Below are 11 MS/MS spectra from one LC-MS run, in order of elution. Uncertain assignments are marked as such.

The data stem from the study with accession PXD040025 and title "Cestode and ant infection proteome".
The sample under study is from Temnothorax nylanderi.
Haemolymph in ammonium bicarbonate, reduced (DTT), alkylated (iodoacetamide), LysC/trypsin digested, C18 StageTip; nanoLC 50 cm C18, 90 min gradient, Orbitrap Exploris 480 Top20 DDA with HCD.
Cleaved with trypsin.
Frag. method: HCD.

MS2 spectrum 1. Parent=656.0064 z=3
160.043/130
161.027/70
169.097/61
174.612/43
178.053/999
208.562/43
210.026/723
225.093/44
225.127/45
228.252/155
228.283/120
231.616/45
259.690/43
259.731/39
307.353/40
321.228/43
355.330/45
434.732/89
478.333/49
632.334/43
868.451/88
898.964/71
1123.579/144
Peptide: APSGTSNVKPSAPVSDHVSK picked at isotope +1
Certainty: 60%
Fragment annotation: y11 = 1123.579; y8²⁺ = 434.732; y8 = 868.451; y18²⁺ = 898.964; b2 = 169.097

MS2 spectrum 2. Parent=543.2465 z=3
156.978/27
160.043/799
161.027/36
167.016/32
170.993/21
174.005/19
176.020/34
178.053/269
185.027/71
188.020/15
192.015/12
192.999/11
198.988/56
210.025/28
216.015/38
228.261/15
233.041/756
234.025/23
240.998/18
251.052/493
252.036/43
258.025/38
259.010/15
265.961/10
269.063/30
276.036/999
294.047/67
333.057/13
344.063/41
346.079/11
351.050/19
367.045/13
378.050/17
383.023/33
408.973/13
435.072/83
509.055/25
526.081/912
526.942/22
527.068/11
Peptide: (cam)-SGEEAYVC(cam)IYSHR
Certainty: 15%
Other contenders: SGEEAYVC(cam)IYSH(cam)R (prob. 10%)
The peaks do not settle the modification site.
Fragment annotation (best match): no assignments

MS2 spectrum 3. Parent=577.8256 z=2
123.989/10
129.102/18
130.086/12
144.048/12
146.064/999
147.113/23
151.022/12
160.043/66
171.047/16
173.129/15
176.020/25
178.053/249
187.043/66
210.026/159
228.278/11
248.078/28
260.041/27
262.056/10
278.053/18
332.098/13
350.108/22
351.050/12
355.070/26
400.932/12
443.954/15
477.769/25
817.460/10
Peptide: SIHELSEVIK
Certainty: 80%
Fragment annotation: y8²⁺ = 477.769; y1 = 147.113; y1-H2O = 129.102; a2 = 173.129; y1-NH3 = 130.086; y7 = 817.460

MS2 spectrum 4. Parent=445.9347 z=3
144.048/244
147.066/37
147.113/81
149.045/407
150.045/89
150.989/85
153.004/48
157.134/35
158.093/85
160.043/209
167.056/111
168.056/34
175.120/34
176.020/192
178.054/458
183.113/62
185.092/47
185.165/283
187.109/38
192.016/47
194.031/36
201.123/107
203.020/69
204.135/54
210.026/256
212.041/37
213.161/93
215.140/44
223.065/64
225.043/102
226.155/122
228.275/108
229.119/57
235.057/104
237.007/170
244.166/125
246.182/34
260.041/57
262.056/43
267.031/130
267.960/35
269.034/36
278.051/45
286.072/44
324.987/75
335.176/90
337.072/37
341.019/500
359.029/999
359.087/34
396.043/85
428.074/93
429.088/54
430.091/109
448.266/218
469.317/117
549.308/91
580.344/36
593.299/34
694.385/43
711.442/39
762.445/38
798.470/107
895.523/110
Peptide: IVLDPSLEPKPK
Certainty: 99%
Modified residues: none
Share of listed intensity explained: 18%
Cleavages seen: 7 of 11
Fragment annotation: a2 = 185.165; y8²⁺ = 448.266; y2 = 244.166; y2-H2O = 226.155; y4 = 469.317; y8 = 895.523; y7 = 798.470; b2 = 213.161; y1 = 147.113; y6 = 711.442; y5-H2O = 580.344

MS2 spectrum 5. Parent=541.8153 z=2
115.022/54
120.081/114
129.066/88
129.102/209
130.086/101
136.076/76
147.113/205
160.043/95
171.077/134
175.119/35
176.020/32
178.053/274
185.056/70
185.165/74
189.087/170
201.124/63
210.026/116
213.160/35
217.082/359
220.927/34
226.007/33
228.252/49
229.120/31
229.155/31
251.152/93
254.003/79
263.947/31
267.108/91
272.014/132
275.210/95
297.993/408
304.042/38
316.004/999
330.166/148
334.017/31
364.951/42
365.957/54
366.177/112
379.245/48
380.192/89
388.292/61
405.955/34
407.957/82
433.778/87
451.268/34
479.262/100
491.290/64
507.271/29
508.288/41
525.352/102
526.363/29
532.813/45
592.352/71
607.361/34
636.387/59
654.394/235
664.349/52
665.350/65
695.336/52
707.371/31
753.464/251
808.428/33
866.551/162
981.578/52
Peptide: TDLVEHLKK
Certainty: 99%
Modified residues: none
Share of listed intensity explained: 42%
Cleavages seen: 8 of 8
Cleavage: one end was not made by the enzyme
Fragment annotation: b2 = 217.082; y6 = 753.464; y5 = 654.394; y1-H2O = 129.102; y1 = 147.113; a2 = 189.087; y7 = 866.551; b3 = 330.166; int. VEH = 366.177; y4 = 525.352; y1-NH3 = 130.086; int. LVEH = 479.262; y2 = 275.210; int. EHL = 380.192; y7²⁺ = 433.778; y8²⁺ = 491.290; y3 = 388.292; y5-H2O = 636.387; b6 = 695.336; y8 = 981.578; int. HLK = 379.245; p-H2O²⁺ = 532.813; int. EHLK = 508.288; b7 = 808.428

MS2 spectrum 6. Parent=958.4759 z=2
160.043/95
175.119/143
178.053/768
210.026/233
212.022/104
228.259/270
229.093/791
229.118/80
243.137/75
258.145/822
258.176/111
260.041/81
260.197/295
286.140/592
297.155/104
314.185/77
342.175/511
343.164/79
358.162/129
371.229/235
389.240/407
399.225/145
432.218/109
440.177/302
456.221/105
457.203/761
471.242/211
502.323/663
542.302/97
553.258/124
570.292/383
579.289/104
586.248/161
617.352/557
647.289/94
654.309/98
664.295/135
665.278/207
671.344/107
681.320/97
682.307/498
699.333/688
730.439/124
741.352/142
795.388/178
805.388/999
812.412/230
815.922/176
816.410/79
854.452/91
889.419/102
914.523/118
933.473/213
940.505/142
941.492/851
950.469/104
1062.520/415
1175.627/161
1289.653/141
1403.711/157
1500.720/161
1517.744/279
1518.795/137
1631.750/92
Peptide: (cam)-DILNNNIEKPEFQER
Certainty: 45%
Other contenders: D(cam)ILNNNIEKPEFQER (prob. 20%)
The peaks do not settle the modification site.
Fragment annotation (best match): y6 = 805.388; a2 = 258.145; b2 = 286.140; int. LNN = 342.175; y8 = 1062.520; y12 = 1517.744; a3 = 371.229; y7 = 933.473; y13²⁺ = 815.922; y9 = 1175.627; y12-NH3 = 1500.720; y11 = 1403.711; b3 = 399.225; y1 = 175.119; b6 = 741.352; y10 = 1289.653; y3 = 432.218; int. LNNN = 456.221; y4 = 579.289; b7 = 854.452

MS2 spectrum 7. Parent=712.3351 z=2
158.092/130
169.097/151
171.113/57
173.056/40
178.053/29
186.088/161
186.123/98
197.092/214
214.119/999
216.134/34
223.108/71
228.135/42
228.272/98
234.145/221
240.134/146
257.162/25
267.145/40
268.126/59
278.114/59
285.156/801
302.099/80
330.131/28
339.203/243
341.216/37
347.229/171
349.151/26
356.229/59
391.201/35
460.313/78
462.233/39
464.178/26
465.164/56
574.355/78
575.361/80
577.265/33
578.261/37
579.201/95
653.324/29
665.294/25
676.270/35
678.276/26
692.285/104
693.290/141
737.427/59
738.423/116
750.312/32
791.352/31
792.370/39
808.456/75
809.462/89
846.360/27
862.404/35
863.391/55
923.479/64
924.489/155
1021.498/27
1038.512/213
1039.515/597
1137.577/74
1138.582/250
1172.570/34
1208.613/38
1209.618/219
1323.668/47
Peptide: SYYENILSYDR picked at isotope +1
Certainty: 30%
Fragment annotation: y1-NH3 = 158.092; a2 = 223.108; y9-NH3²⁺ = 578.261; y9 = 1172.570; y5 = 653.324

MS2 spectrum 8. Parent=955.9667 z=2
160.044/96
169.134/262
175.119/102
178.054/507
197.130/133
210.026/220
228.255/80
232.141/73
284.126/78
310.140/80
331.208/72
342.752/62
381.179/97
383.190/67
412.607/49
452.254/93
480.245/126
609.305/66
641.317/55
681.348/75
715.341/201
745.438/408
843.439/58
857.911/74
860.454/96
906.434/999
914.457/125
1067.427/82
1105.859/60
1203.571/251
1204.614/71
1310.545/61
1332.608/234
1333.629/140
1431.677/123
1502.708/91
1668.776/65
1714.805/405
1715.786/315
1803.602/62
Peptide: VPPDAVEGGNDDGPLFVGR
Certainty: 99%
Modified residues: none
Share of listed intensity explained: 61%
Cleavages seen: 11 of 18
Cleavage: one end was not made by the enzyme
Fragment annotation: y18²⁺ = 906.434; y7 = 745.438; y17 = 1714.805; a2 = 169.134; y12 = 1203.571; y13 = 1332.608; b2 = 197.130; b5 = 480.245; y14 = 1431.677; y1 = 175.119; int. PPDA = 381.179; y8 = 860.454; y15 = 1502.708; int. PPD = 310.140; int. PDA = 284.126; y17²⁺ = 857.911; y2 = 232.141; y3 = 331.208; int. PDAV = 383.190; y8-NH3 = 843.439

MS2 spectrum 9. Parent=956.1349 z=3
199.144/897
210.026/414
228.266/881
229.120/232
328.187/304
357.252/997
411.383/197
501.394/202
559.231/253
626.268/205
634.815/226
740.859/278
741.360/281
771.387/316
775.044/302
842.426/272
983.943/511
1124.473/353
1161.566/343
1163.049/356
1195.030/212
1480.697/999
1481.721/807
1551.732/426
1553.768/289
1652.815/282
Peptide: VVETDPGPFC(cam)IVAPDTVIHC(cam)EGDPIK picked at isotope +1
Certainty: 90%
Modified residues: carbamidomethylation on C10 and carbamidomethylation on C20
Share of listed intensity explained: 48%
Cleavages seen: 7 of 25
Fragment annotation: y13 = 1480.697; y3 = 357.252; b2 = 199.144; y14 = 1551.732; y21²⁺ = 1161.566; b3 = 328.187; y13²⁺ M+1 = 741.360; y13²⁺ = 740.859; int. PGPFC(cam) = 559.231; int. VE = 229.120; y11²⁺ = 634.815

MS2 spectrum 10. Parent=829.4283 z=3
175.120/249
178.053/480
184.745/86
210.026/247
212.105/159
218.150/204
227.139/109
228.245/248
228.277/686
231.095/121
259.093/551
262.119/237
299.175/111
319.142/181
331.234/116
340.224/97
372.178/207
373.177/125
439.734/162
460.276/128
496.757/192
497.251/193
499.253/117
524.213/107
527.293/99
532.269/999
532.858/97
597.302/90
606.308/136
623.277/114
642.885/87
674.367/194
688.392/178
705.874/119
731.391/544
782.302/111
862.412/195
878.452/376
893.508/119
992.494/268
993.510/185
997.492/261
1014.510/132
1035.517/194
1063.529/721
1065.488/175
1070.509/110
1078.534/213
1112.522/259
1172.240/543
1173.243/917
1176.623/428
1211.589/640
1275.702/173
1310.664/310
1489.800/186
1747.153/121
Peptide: (cam)-RLEAFGFNALVVDGHDVEELAK
Certainty: 40%
Other contenders: RLE(cam)AFGFNALVVDGHDVEELAK (prob. 20%)
The peaks do not settle the modification site.
Fragment annotation (best match): b9²⁺ = 532.269; b9 = 1063.529; y11 = 1211.589; int. EE = 259.093; b6 = 731.391; b10 = 1176.623; b7 = 878.452; y12 = 1310.664; b8 = 992.494; y9 = 997.492; y10 = 1112.522; int. FN = 262.119; b19²⁺ = 1078.534; int. EEL = 372.178; y2 = 218.150; b5 = 674.367; b8²⁺ = 496.757; b13 = 1489.800; int. GFN = 319.142; y6 = 688.392; b11 = 1275.702; b7²⁺ = 439.734; y11²⁺ = 606.308; y4 = 460.276; y9²⁺ = 499.253; y3 = 331.234; int. NAL = 299.175; b4 = 527.293; y11-H2O²⁺ = 597.302

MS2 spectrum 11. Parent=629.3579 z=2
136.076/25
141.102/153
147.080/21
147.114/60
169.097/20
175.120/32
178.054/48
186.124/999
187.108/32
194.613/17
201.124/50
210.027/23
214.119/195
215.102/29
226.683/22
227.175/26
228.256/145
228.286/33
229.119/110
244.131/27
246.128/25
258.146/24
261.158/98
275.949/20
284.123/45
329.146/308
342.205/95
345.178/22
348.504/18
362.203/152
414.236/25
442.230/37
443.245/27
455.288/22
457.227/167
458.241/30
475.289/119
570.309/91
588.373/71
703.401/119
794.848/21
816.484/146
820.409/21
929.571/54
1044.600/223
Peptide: (cam)-GVDIIDILTNK
Certainty: 70%
Fragment annotation: a2 = 186.124; b3 = 329.146; y9 = 1044.600; b2 = 214.119; y3 = 362.203; y7 = 816.484; y4 = 475.289; y6 = 703.401; int. DI = 229.119; y2 = 261.158; int. DII = 342.205; y5 = 588.373; y1 = 147.114; y8 = 929.571; int. DI-CO = 201.124; b4 = 442.230; int. VD-CO = 187.108; int. VD = 215.102; y2-NH3 = 244.131; int. II = 227.175; a4 = 414.236; y3-NH3 = 345.178; int. IIDI = 455.288